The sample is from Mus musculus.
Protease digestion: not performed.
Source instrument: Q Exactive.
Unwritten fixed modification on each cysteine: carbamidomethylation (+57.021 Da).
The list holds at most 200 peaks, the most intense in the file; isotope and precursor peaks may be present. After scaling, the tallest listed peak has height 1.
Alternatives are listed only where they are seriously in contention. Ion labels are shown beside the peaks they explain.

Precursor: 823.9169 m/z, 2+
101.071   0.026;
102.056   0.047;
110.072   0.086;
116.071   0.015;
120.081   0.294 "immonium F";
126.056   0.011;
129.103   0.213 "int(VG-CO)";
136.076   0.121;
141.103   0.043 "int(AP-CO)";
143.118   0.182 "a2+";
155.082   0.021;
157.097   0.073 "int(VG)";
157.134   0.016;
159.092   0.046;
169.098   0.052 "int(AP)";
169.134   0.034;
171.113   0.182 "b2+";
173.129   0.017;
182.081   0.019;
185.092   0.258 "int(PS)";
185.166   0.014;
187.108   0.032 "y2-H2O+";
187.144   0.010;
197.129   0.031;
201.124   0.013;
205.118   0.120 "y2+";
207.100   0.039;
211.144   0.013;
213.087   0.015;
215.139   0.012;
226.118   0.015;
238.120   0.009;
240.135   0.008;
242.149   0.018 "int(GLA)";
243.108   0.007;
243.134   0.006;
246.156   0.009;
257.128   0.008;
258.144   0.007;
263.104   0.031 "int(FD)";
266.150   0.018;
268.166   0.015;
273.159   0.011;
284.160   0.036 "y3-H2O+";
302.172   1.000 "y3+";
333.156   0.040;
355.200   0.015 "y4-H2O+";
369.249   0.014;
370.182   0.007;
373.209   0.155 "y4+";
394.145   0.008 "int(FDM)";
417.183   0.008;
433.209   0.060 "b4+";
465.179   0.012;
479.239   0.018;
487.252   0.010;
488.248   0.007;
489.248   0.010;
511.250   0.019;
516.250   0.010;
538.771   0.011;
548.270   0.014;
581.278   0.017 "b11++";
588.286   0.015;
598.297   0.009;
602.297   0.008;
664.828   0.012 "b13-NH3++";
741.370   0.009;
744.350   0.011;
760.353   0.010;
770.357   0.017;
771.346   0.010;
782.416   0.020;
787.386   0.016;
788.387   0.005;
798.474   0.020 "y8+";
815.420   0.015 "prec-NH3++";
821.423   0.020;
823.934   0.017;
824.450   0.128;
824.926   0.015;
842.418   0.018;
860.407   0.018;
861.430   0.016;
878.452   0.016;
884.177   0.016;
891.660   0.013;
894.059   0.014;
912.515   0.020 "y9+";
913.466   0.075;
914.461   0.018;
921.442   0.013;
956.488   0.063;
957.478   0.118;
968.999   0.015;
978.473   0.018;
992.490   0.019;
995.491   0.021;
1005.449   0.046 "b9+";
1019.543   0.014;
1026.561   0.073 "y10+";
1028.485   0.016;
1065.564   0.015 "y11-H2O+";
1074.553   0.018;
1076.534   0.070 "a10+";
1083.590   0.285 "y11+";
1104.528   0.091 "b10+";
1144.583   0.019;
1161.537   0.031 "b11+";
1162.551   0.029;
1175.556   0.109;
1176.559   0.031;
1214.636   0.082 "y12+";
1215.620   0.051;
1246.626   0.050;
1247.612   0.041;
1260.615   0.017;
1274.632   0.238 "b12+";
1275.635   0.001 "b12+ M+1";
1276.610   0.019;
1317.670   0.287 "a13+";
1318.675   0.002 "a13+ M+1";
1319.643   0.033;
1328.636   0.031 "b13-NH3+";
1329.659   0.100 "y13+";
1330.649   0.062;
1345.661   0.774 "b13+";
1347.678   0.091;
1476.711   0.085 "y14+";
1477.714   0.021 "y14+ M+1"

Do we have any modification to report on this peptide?
No.

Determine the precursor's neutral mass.
Computed: 1645.819 Da. Method: (m/z − 1.00728) × 2.

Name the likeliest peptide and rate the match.
AVFDMGNNRVGLAPSV
Assignment confidence: 0.99